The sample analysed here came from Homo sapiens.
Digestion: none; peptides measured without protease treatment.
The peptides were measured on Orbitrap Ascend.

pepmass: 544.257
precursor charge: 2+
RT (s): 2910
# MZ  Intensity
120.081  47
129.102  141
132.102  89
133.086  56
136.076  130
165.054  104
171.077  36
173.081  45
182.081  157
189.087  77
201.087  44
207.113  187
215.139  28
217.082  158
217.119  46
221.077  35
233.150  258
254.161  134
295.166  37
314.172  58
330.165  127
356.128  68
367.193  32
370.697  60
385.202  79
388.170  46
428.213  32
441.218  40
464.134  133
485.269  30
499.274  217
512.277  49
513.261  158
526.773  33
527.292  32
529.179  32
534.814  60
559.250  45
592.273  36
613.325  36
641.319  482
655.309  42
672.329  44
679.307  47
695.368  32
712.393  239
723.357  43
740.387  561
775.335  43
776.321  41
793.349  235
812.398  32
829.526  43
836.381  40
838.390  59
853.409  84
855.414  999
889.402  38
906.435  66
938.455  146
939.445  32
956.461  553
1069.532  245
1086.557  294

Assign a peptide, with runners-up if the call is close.
SFKDNSNLY [almost certain, 99%]

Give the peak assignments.
- 120.081: imm F
- 136.076: imm Y
- 182.081: y1+
- 207.113: a2+
- 295.166: y2+
- 388.170: b7-H2O++
- 592.273: b5+
- 679.307: b6+
- 775.335: b7-H2O+
- 776.321: b7-NH3+
- 793.349: b7+
- 836.381: y7-NH3+
- 853.409: y7+
- 889.402: b8-NH3+
- 906.435: b8+

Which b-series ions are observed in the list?
b5, b6, b7 and b8.

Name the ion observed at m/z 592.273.
m/z 592.273 is b5+: the first 5 residues (SFKDN), charge 1+.

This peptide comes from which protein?
cAMP-dependent protein kinase catalytic subunit alpha (PRKACA, P17612), residues 110 to 118.